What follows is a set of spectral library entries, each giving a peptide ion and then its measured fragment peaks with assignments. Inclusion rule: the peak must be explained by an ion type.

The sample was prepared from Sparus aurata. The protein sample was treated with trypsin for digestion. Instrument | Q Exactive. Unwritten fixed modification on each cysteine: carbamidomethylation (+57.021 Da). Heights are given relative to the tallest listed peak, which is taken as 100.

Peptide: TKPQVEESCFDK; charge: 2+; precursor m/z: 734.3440
129.102	100 (y1-H2O)
147.113	11 (y1)
212.139	12 (b2-H2O)
230.149	19 (b2)
262.139	8 (y2)
325.186	13 (internal PQV)
454.228	10 (internal PQVE)
562.239	12 (y9-H2O²⁺)
619.771	95 (y10²⁺)
656.270	17 (y5)
683.820	10 (y11²⁺)
785.310	18 (y6)
896.347	9 (y7-H2O)
914.349	33 (y7)
1013.423	49 (y8)
1124.455	10 (y9-NH3)
1141.481	11 (y9)
1238.531	55 (y10)
Confidence in the match: very strong, 99%

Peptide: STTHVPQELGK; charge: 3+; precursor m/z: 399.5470
84.045	39 (imm. E-H2O)
84.081	60 (imm. K-NH3)
86.097	100 (imm. L/I)
101.071	14 (imm. Q)
102.055	16 (imm. E)
110.071	59 (imm. H)
129.102	70 (y1-H2O)
130.086	37 (y1-NH3)
147.112	38 (y1)
159.112	8 (y3²⁺)
161.092	35 (a2)
171.076	6 (b2-H2O)
186.123	16 (y2-H2O)
187.107	7 (y2-NH3)
189.087	19 (b2)
204.134	48 (y2)
317.217	28 (y3)
320.170	6 (internal THV-H2O)
322.150	10 (internal TTH-H2O)
327.675	9 (y6-NH3²⁺)
336.189	19 (y6²⁺)
338.181	38 (internal THV)
340.161	20 (internal TTH)
355.160	25 (internal PQE)
409.182	12 (b4-H2O)
427.192	22 (b4)
428.250	19 (y4-H2O)
439.229	10 (internal TTHV)
445.738	5 (y8-NH3²⁺)
446.261	23 (y4)
454.254	9 (y8²⁺)
468.245	15 (internal PQEL)
498.266	8 (a5)
504.776	7 (y9²⁺)
526.260	21 (b5)
556.308	6 (y5-H2O)
557.291	28 (y5-NH3)
574.318	11 (y5)
653.357	5 (y6-H2O)
671.370	88 (y6)
770.438	23 (y7)
Confidence in the match: very strong, 99%